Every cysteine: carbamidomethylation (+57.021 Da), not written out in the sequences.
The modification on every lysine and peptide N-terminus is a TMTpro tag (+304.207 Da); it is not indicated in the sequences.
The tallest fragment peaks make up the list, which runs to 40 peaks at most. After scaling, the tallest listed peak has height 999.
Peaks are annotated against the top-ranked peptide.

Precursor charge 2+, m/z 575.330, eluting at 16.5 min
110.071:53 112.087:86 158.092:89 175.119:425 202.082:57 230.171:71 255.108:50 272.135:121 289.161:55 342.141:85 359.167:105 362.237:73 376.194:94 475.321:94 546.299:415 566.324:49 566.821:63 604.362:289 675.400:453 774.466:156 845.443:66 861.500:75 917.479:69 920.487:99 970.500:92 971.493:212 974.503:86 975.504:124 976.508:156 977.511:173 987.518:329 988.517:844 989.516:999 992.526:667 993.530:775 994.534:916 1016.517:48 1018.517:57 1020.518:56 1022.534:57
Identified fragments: 112.087 -> imm R-NH3 | 158.092 -> y1-NH3 | 175.119 -> y1 | 272.135 -> y2-NH3 | 289.161 -> y2 | 359.167 -> y3-NH3 | 362.237 -> b1 | 376.194 -> y3 | 475.321 -> b2 | 546.299 -> y5 | 566.324 -> precursor-H2O^2 | 566.821 -> precursor-NH3^2 | 604.362 -> b3 | 675.400 -> b4 | 774.466 -> b5 | 861.500 -> b6
Candidate: GLEAVSNR - 0.99
Theoretical neutral mass: 1148.6474 Da
Share of listed intensity explained: 30%
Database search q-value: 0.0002
Source protein: Roquin-1 (RC3H1, Q5TC82)
Protein positions: 985-992
Protein's organism: Homo sapiens
Measured neutral mass: 1148.645 Da
Order not shown by the fragments: none

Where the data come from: Taxonomy: Homo sapiens. The sample: material: cells. For digestion, trypsin was used. Precursor fragmentation: HCD.